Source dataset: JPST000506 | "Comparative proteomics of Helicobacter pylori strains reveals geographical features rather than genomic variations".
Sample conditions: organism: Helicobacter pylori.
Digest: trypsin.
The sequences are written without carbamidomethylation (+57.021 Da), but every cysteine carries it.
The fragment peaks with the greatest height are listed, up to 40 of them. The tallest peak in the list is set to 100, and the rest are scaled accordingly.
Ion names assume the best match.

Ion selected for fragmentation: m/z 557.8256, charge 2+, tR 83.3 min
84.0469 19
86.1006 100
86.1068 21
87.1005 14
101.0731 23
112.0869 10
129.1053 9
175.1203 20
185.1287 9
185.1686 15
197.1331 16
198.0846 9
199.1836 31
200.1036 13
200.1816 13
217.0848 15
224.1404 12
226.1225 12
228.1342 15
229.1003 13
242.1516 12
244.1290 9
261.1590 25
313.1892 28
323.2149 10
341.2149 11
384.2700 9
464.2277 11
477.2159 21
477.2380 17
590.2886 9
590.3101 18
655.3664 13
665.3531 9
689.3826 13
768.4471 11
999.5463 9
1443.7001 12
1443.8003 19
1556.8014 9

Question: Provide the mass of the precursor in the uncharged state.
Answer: A neutral mass of 1113.637 Da follows from (m/z − 1.00728) × 2.

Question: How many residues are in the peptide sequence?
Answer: Its length is 10 residues.

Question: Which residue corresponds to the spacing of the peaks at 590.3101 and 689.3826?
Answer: Taking the difference yields 99.0725, in agreement with valine (V), residue mass 99.0684.

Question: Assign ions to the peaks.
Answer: y(2) 261.16 | y(4) 477.24 | y(5) 590.31 | y(6) 689.38 | b(2) 185.13 | b(3) 313.19 | y(2)-NH3 244.13

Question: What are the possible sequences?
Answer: IAQLVISENK 99%

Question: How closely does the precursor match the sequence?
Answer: From the calculated m/z, 557.8270, an error of -2.4 ppm follows.

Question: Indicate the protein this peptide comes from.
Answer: Ferrous iron transport protein B (AA973_03210, A0A1A9HAW4, Helicobacter pylori), residues 196 to 205; the same sequence is also encoded elsewhere (other genes: 1).